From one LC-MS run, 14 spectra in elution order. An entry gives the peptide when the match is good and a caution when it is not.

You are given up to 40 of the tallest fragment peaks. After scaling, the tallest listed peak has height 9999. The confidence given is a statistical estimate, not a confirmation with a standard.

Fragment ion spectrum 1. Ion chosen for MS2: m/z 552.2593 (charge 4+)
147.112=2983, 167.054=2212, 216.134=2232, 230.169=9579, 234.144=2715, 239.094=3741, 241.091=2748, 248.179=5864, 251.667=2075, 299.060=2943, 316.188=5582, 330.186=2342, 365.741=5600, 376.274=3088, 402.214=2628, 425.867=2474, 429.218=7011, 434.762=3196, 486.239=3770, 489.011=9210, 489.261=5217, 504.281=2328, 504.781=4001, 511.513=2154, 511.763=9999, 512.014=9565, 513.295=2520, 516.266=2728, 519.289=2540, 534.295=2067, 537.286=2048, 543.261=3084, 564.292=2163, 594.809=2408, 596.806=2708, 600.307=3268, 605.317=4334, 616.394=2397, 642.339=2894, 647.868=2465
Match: (tmt)-RGSEM(ox)DNNC(cam)S(ph)PTRK(tmt) (prob. 0.85)
Formula: C78[13C]8H147N26[15N]2O33PS2; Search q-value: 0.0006; Protein: Methyl-CpG-binding domain protein 4 (MBD4, O95243); Position in protein: 378-391
Assigned peaks: 230.17 (intact tag), 330.19 (b4^2), 365.74 (y4^2), 376.27 (y1), 513.30 (b3-NH3), 537.29 (y7-H3PO4^2), 616.39 (y3-NH3), 642.34 (b4-NH3)

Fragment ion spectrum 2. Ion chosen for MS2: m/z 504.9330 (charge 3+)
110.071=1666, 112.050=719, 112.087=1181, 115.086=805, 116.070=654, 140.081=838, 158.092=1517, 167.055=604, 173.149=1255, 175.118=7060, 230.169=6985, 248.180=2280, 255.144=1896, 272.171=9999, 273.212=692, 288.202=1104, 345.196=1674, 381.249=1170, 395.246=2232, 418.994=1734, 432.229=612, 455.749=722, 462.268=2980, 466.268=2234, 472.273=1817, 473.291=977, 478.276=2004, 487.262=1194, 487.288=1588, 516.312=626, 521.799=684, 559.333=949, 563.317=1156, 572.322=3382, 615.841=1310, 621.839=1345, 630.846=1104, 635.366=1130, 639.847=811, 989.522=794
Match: (tmt)-DSK(tmt)PSST(ph)PR (prob. 0.60); else (tmt)-DSK(tmt)PSS(ph)TPR (prob. 0.25); else (tmt)-DSK(tmt)PS(ph)STPR (prob. 0.15)
The fragments leave the site open.
Protein: Nucleophosmin (NPM1, P06748); Position in protein: 213-221
Assigned peaks (top candidate): 112.09 (Imm-R-NH3), 158.09 (y1-NH3), 175.12 (y1), 230.17 (intact tag), 255.14 (y2-NH3), 272.17 (y2), 345.20 (b1), 395.25 (b3^2), 432.23 (b2), 472.27 (p-H3PO4^3), 487.29 (b5^2), 521.80 (b6-H2O^2), 572.32 (b7-H3PO4^2)

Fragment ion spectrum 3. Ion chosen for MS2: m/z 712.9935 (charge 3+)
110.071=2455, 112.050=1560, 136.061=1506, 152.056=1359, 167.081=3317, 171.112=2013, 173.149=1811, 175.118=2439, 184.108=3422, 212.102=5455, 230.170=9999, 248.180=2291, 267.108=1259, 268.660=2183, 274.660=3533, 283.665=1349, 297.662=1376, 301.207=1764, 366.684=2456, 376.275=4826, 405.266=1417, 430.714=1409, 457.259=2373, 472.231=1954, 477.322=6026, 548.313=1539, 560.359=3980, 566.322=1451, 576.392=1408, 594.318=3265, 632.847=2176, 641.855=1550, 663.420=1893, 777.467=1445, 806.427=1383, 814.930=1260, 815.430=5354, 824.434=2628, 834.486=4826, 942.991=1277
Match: (tmt)-ASS(ph)HS(ph)SQTQGGGSVTK(tmt) (prob. 0.30); else (tmt)-ASS(ph)HSS(ph)QTQGGGSVTK(tmt) (prob. 0.20); else (tmt)-AS(ph)SHS(ph)SQTQGGGSVTK(tmt) (prob. 0.15); else (tmt)-AS(ph)SHSS(ph)QTQGGGSVTK(tmt) (prob. 0.10)
The fragments leave the site open.
Assigned peaks (top candidate): 110.07 (Imm-H), 230.17 (intact tag), 297.66 (b4-H3PO4^2), 301.21 (b1), 376.28 (y1), 457.26 (b3-H3PO4), 477.32 (y2), 576.39 (y3), 594.32 (b4-H3PO4), 663.42 (y4), 777.47 (y6), 834.49 (y7)

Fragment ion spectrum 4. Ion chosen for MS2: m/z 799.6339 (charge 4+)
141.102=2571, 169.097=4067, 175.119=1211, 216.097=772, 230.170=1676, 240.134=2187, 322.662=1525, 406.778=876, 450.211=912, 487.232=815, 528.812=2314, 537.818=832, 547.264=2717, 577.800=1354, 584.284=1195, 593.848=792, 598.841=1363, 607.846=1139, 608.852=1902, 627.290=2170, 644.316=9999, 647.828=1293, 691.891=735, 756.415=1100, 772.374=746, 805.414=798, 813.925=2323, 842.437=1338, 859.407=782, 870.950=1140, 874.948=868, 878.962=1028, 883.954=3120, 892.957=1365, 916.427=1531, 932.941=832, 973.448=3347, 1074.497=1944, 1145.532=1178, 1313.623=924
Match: (tmt)-RK(tmt)S(ph)EDGTPAEDGTPAATGGSQPPSMGR (prob. 0.95)
Formula: C122[13C]8H214N37[15N]2O50PS; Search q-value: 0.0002; Protein: Myb-binding protein 1A (MYBBP1A, Q9BQG0); Position in protein: 1184-1210
Assigned peaks: 141.10 (PA-CO internal), 169.10 (PA internal), 175.12 (y1), 216.10 (SQ internal), 230.17 (intact tag), 240.13 (PAA internal), 322.66 (y6^2), 406.78 (b3-H3PO4^2), 450.21 (y4), 487.23 (y10^2), 528.81 (b5-H3PO4^2), 547.26 (y5), 577.80 (b5^2), 607.85 (b7-H3PO4^2), 627.29 (y6-NH3), 644.32 (y6), 647.83 (b7-H2O^2), 691.89 (b9-H3PO4^2), 756.42 (b10-H3PO4^2), 772.37 (y7), 813.93 (b11-H3PO4^2), 842.44 (b12-H3PO4^2), 859.41 (y8), 892.96 (b13-H3PO4^2), 916.43 (y9), 932.94 (b13-H2O^2), 973.45 (y10), 1074.50 (y11), 1145.53 (y12), 1313.62 (y14)

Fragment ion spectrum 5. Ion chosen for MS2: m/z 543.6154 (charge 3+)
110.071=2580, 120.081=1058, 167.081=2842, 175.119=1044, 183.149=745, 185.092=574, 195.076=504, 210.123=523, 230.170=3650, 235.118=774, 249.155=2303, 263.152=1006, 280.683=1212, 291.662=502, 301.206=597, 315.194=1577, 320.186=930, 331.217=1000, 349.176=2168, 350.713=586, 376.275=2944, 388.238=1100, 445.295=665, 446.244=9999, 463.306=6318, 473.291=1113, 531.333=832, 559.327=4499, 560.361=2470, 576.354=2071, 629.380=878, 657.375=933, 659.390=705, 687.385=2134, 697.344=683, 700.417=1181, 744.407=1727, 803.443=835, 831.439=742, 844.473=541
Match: (tmt)-TDLQGSAS(ph)PSK(tmt) (prob. 0.99)
Formula: C60[13C]8H116N15[15N]2O26P; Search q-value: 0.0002; Protein: Phosphofurin acidic cluster sorting protein 1 (PACS1, Q6VY07); Position in protein: 488-498
Assigned peaks: 167.08 (PS-H2O internal), 185.09 (PS internal), 230.17 (intact tag), 280.68 (y3^2), 315.19 (y4-H3PO4^2), 331.22 (b1), 350.71 (y5-H3PO4^2), 376.28 (y1), 445.30 (y2-H2O), 446.24 (b2), 463.31 (y2), 531.33 (a3), 559.33 (b3), 560.36 (y3), 629.38 (y4-H3PO4), 659.39 (a4), 687.39 (b4), 700.42 (y5-H3PO4), 744.41 (b5), 803.44 (a6), 831.44 (b6), 844.47 (y7-H3PO4)

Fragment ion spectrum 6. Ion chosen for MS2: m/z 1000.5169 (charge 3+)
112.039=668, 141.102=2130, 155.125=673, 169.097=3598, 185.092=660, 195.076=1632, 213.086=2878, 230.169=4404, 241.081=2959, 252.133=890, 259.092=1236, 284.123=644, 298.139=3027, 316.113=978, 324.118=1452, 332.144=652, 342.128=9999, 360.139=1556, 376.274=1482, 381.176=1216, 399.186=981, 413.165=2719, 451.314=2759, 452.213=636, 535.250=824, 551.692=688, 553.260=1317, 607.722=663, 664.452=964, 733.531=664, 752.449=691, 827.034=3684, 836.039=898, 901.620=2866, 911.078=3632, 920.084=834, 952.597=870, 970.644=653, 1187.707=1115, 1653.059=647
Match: (ac)-SETAPAETAT(ph)PAPVEK(tmt)S(ph)PAK(tmt)K(tmt) (prob. 0.70); else (ac)-SETAPAET(ph)ATPAPVEK(tmt)S(ph)PAK(tmt)K(tmt) (prob. 0.20)
The fragments leave the site open.
Protein: Histone H1.5 (H1-5, P16401); Position in protein: 2-22
Assigned peaks (top candidate): 141.10 (AP-CO internal), 169.10 (AP internal), 230.17 (intact tag), 241.08 (b2-H2O), 259.09 (b2), 298.14 (PAE internal), 332.14 (a3), 342.13 (b3-H2O), 360.14 (b3), 376.27 (y1), 399.19 (ETAP internal), 413.17 (b4-H2O), 451.31 (y4^2), 664.45 (y6-H3PO4^2), 733.53 (y2), 827.03 (y9-H3PO4^2), 901.62 (y4), 911.08 (y11-H3PO4^2), 970.64 (y5-H3PO4), 1653.06 (y9-H3PO4)

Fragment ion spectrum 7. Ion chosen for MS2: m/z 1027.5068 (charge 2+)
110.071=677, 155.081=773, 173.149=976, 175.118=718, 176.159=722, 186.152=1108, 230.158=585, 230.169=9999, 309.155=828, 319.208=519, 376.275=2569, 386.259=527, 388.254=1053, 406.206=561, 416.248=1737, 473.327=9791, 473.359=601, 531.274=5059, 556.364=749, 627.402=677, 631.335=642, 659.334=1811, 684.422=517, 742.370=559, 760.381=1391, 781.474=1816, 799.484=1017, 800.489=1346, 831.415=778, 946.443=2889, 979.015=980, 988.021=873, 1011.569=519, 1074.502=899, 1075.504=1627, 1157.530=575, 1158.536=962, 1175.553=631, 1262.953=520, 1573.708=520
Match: (tmt)-WDQTADQTPGAT(ph)PK(tmt) (prob. 0.99)
Formula: C81[13C]8H139N20[15N]2O31P; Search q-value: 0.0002; Protein: Splicing factor 3B subunit 1 (SF3B1, O75533); Position in protein: 200-213
Assigned peaks: 155.08 (PG internal), 230.17 (intact tag), 376.28 (y1), 388.25 (a1), 416.25 (b1), 473.33 (y2), 531.27 (b2), 556.36 (y3-H3PO4), 627.40 (y4-H3PO4), 631.34 (a3), 659.33 (b3), 684.42 (y5-H3PO4), 742.37 (b4-H2O), 760.38 (b4), 781.47 (y6-H3PO4), 831.42 (b5), 946.44 (b6), 1074.50 (b7), 1157.53 (b8-H2O), 1175.55 (b8)

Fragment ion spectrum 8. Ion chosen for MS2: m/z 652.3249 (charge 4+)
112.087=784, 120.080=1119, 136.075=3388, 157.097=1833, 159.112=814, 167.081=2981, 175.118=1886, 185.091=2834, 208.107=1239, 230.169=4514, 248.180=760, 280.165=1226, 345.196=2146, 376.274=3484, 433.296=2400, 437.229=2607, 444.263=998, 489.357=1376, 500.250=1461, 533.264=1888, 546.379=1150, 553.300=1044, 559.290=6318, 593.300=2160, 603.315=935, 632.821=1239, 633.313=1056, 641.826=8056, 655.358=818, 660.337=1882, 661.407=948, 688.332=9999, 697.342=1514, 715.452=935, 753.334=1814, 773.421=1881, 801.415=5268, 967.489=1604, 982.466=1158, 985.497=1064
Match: (tmt)-DVDELPSLQPSVGS(ph)PSRPSSSR (prob. 0.95)
Formula: C103[13C]4H178N30[15N]O42P; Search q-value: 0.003; Protein: Striatin (STRN, O43815); Position in protein: 363-384
Assigned peaks: 112.09 (Imm-R-NH3), 157.10 (VG internal), 167.08 (PS-H2O internal), 175.12 (y1), 185.09 (PS internal), 230.17 (intact tag), 345.20 (b1), 437.23 (y8^2), 444.26 (b2), 500.25 (y10-H3PO4^2), 533.26 (y5), 559.29 (b3), 593.30 (y12-H3PO4^2), 641.83 (y13-H3PO4^2), 660.34 (a4), 688.33 (b4), 773.42 (a5), 801.42 (b5), 967.49 (b7-H2O), 985.50 (b7)

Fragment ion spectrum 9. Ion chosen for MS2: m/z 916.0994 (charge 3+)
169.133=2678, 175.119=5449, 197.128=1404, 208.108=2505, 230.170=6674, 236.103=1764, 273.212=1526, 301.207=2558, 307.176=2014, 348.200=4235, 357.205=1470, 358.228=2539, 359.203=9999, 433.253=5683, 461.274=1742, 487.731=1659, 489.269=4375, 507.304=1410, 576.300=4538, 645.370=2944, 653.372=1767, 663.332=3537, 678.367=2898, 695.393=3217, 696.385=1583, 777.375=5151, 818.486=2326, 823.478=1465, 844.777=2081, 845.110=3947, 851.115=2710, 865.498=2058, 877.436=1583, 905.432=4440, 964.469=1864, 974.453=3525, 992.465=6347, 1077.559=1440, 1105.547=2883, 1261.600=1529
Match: (tmt)-AGMSSNQSISS(ph)PVLDAVPRT(ph)PSR (prob. 0.80); else (tmt)-AGMSSNQSIS(ph)SPVLDAVPRT(ph)PSR (prob. 0.15)
The fragments leave the site open.
Protein: Serine/arginine repetitive matrix protein 2 (SRRM2, Q9UQ35); Position in protein: 1394-1416
Assigned peaks (top candidate): 169.13 (PV-CO internal), 175.12 (y1), 197.13 (PV internal), 230.17 (intact tag), 273.21 (a1), 301.21 (b1), 348.20 (y6-H3PO4^2), 358.23 (b2), 359.20 (y3), 433.25 (y8-H3PO4^2), 461.27 (a3), 489.27 (b3), 576.30 (b4), 645.37 (y12-H3PO4^2), 663.33 (b5), 695.39 (y6-H3PO4), 777.38 (b6), 865.50 (y8-H3PO4), 877.44 (a7), 905.43 (b7), 964.47 (a8), 974.45 (b8-H2O), 992.47 (b8), 1077.56 (a9), 1105.55 (b9), 1261.60 (b11-H3PO4)

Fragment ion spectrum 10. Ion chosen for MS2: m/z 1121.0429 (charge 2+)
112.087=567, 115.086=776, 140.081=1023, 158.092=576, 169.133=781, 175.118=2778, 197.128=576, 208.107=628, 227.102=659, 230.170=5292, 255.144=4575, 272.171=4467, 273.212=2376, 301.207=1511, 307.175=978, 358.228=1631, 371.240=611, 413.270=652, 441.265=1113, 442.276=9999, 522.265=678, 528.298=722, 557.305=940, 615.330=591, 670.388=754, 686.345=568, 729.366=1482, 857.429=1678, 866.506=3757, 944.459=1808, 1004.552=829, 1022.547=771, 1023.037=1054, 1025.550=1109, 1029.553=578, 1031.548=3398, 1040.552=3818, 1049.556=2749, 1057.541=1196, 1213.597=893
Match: (tmt)-AGM(ox)SSNQSISS(ph)PVLDAVPR (prob. 0.45); else (tmt)-AGM(ox)S(ph)SNQSISSPVLDAVPR (prob. 0.25); else (tmt)-AGM(ox)SS(ph)NQSISSPVLDAVPR (prob. 0.15); else (tmt)-AGM(ox)SSNQSIS(ph)SPVLDAVPR (prob. 0.10)
The fragments leave the site open.
Protein: Serine/arginine repetitive matrix protein 2 (SRRM2, Q9UQ35); Position in protein: 1394-1412
Assigned peaks (top candidate): 112.09 (Imm-R-NH3), 158.09 (y1-NH3), 169.13 (PV-CO internal), 175.12 (y1), 197.13 (PV internal), 230.17 (intact tag), 255.14 (y2-NH3), 272.17 (y2), 273.21 (a1), 301.21 (b1), 358.23 (b2), 371.24 (y3), 441.27 (b3-CH4SO), 442.28 (y4), 528.30 (b4-CH4SO), 557.31 (y5), 615.33 (b5-CH4SO), 670.39 (y6), 729.37 (b6-CH4SO), 857.43 (b7-CH4SO), 866.51 (y8), 944.46 (b8-CH4SO), 1057.54 (b9-CH4SO)

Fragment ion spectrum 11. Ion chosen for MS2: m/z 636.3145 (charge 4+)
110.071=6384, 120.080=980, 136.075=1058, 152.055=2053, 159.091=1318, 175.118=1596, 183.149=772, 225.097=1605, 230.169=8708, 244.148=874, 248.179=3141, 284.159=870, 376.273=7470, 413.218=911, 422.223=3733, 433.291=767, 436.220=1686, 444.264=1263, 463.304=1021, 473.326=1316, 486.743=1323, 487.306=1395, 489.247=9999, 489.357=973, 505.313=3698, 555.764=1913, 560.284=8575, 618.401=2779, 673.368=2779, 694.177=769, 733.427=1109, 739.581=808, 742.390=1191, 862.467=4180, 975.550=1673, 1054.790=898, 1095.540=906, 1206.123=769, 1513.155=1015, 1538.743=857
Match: (tmt)-GSDALS(ph)ETSSVSHIEDLEK(tmt) (prob. 0.85); else (tmt)-GSDALSET(ph)SSVSHIEDLEK(tmt) (prob. 0.05)
The fragments leave the site open.
Formula: C98[13C]8H175N24[15N]2O43P; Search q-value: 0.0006; Protein: Pyridoxal-dependent decarboxylase domain-containing protein 1 (PDXDC1, Q6P996); Position in protein: 713-731
Assigned peaks (top candidate): 110.07 (Imm-H), 225.10 (SH internal), 230.17 (intact tag), 376.27 (y1), 487.31 (y2-H2O), 489.25 (b3), 505.31 (y2), 560.28 (b4), 618.40 (y3), 673.37 (b5), 733.43 (y4), 742.39 (b6-H3PO4), 862.47 (y5), 975.55 (y6)

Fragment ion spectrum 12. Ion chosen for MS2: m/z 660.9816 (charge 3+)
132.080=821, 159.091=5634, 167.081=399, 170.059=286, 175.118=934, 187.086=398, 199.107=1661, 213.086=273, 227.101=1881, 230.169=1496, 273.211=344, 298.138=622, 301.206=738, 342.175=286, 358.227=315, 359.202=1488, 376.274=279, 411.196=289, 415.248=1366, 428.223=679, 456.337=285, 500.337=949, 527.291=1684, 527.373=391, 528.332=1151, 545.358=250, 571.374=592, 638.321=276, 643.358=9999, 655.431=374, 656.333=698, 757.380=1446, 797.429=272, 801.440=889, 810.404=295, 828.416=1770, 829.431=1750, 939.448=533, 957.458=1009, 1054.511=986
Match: (tmt)-AGGLDWPEATEVS(ph)PSR (prob. 0.99)
Formula: C80[13C]4H131N21[15N]O31P; Protein: Plakophilin-3 (PKP3, Q9Y446); Position in protein: 226-241
Assigned peaks: 159.09 (Imm-W), 175.12 (y1), 199.11 (PE-CO internal), 227.10 (PE internal), 230.17 (intact tag), 273.21 (a1), 298.14 (PEA internal), 301.21 (b1), 342.18 (y3-NH3), 358.23 (b2), 359.20 (y3), 415.25 (b3), 428.22 (y4-H3PO4), 500.34 (a4), 527.29 (y5-H3PO4), 528.33 (b4), 643.36 (b5), 656.33 (y6-H3PO4), 757.38 (y7-H3PO4), 801.44 (a6), 828.42 (y8-H3PO4), 829.43 (b6), 957.46 (y9-H3PO4), 1054.51 (y10-H3PO4)

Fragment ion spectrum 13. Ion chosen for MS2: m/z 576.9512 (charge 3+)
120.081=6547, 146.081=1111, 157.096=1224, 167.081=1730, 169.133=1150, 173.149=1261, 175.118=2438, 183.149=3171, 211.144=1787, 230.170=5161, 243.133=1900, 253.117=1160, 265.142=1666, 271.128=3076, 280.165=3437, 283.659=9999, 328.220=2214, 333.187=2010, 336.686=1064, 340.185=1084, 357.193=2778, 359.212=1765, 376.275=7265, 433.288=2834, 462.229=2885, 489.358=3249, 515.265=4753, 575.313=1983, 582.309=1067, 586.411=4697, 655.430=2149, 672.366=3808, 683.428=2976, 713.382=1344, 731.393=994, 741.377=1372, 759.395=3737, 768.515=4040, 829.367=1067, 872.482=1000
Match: (tmt)-ESS(ph)PFLSPLEASR (prob. 0.70); else (tmt)-ES(ph)SPFLSPLEASR (prob. 0.25)
The fragments leave the site open.
Protein: Solute carrier family 12 member 4 (SLC12A4, Q9UP95); Position in protein: 45-57
Assigned peaks (top candidate): 120.08 (Imm-F), 175.12 (y1), 230.17 (intact tag), 333.19 (y3), 336.69 (y6^2), 340.19 (PLE internal), 359.21 (b1), 462.23 (y4), 515.27 (b3-H3PO4), 575.31 (y5), 672.37 (y6), 759.40 (y7), 872.48 (y8)

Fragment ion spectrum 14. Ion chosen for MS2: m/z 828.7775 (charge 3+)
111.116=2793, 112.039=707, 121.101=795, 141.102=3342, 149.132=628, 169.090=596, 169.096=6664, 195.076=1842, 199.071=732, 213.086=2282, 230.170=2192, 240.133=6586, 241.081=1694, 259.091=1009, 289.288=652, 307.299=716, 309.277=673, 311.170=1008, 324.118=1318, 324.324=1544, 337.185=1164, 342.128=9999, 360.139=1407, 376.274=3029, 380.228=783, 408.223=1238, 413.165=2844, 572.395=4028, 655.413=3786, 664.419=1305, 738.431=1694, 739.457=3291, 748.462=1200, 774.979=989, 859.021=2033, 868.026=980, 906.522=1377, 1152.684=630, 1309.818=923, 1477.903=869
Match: (ac)-SETAPAAPAAPAPAEK(tmt)T(ph)PVK(tmt) (prob. 0.90)
Formula: C102[13C]8H181N24[15N]2O36P; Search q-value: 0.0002; Protein: Histone H1.4 (H1-4, P10412); Position in protein: 2-21
Assigned peaks: 141.10 (AP-CO internal), 169.10 (AP internal), 230.17 (intact tag), 240.13 (APA internal), 241.08 (b2-H2O), 259.09 (b2), 311.17 (APAA internal), 337.19 (PAAP internal), 342.13 (b3-H2O), 360.14 (b3), 376.27 (y1), 408.22 (PAAPA internal), 413.17 (b4-H2O), 572.40 (y3), 655.41 (y8-H3PO4^2), 739.46 (y10-H3PO4^2), 774.98 (y11-H3PO4^2), 859.02 (y13-H3PO4^2), 1309.82 (y8-H3PO4), 1477.90 (y10-H3PO4)

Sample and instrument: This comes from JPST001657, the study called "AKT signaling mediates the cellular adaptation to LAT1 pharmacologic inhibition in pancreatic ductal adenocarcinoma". Source species: Homo sapiens. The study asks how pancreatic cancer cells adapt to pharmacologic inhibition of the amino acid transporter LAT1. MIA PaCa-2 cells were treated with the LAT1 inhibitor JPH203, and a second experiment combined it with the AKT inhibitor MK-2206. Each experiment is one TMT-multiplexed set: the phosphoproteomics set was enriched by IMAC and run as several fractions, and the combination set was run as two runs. Digested with trypsin. Instrument for these spectra: Q Exactive.